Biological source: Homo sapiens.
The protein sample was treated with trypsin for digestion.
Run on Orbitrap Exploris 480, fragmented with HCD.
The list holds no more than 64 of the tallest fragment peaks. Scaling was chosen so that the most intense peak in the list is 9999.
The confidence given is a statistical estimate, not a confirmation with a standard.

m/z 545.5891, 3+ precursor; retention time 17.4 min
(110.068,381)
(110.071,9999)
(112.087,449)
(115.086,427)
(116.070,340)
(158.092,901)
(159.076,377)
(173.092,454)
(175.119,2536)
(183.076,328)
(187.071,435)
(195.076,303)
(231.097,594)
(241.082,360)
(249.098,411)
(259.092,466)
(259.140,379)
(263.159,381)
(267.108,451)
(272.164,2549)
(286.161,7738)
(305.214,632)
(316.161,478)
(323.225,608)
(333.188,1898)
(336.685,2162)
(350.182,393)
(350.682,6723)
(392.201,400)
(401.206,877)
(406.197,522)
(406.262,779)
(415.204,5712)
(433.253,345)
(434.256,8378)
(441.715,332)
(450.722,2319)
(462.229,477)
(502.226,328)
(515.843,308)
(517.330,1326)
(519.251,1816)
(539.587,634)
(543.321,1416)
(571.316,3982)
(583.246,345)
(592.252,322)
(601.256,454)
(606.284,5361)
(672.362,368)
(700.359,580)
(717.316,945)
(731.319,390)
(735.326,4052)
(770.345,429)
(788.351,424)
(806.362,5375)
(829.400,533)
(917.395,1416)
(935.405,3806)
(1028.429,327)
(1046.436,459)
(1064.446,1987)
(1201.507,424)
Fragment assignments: y1 +R = 175.119; y3 +GT = 333.188; y4 +E = 462.229; y5 +G = 519.251; y6 +S = 606.284; y7 +E = 735.326; y8 +A = 806.362; y9 +E = 935.405; y10 +E = 1064.446; y11 +H = 1201.507; y11++ = 601.256; b1 +(+304.21)-E = 434.256; b2 +H = 571.316; b2++ = 286.161; b3 +E = 700.359; b3++ = 350.682; b4 +E = 829.400; b4++ = 415.204; b5++ +A = 450.722; y1-NH3 = 158.092; y2-NH3 = 259.140; y3-NH3 = 316.161; y5-NH3 = 502.226; y7-H2O = 717.316; y8-H2O = 788.351; y9-H2O = 917.395; y10-H2O = 1046.436; y11-H2O++ = 592.252; b4-H2O++ = 406.197; b5-H2O++ = 441.715; a1 = 406.262; a2 = 543.321; a3 = 672.362; prec-H2O+++ = 539.587; int(GT) = 159.076; int(GE) = 187.071; int(EE-CO) = 231.097; int(EE-H2O) = 241.082; int(HE-H2O) = 249.098; int(EE) = 259.092; int(HE) = 267.108; imm(H) = 110.071; imm(R-NH3) = 112.087; tag ion = 305.214
Candidate sequences:
1. (+304.21)-EHEEAESGEGTR 99%
Mods: a TMTpro tag on the N-terminus; Formula: C59[13C]7H104N18[15N]2O28; Theoretical neutral mass: 1633.7504 Da; Precursor error: -3.0 ppm; Intensity explained: 87%; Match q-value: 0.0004